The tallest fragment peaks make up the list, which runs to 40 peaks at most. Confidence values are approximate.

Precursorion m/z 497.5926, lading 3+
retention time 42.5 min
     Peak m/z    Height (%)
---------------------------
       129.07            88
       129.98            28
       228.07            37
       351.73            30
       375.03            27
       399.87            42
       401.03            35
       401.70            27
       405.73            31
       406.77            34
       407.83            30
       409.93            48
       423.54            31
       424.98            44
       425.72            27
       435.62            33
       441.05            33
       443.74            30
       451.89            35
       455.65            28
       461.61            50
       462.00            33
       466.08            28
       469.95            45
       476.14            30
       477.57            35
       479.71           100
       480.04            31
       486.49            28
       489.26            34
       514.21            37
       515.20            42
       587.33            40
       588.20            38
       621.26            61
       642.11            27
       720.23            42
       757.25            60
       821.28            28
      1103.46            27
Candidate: DRELQDM[+15.9949]AQKIK [0.99]
Formula: C61H107N19O22S
Calculated monoisotopic mass: 1489.7559 Da
Precursor mass error: +0.1 ppm
Bonds covered: 5 of 11
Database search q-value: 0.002
From protein: Hypothetical outer membrane protein (H16_A2046, Q0KA25)
Protein positions: 64-75
Fragment annotation: y1-H2O 129.07, y7++ 424.98, y8++ 489.26, b4 514.21, y5 587.33, b5 642.11, b6 757.25, b9 1103.46

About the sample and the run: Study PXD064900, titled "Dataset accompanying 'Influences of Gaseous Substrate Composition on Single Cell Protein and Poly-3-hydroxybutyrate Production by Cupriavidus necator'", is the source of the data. In terms of species, the sample is from Cupriavidus necator H16. Sample conditions: strain: H16 (ATCC 17699); material: cell pellet; medium: defined minimal medium DSM 55 modified. The digest was prepared with trypsin. Instrument = Orbitrap Fusion Lumos. Fragment m/z values are accurate only to about 0.5.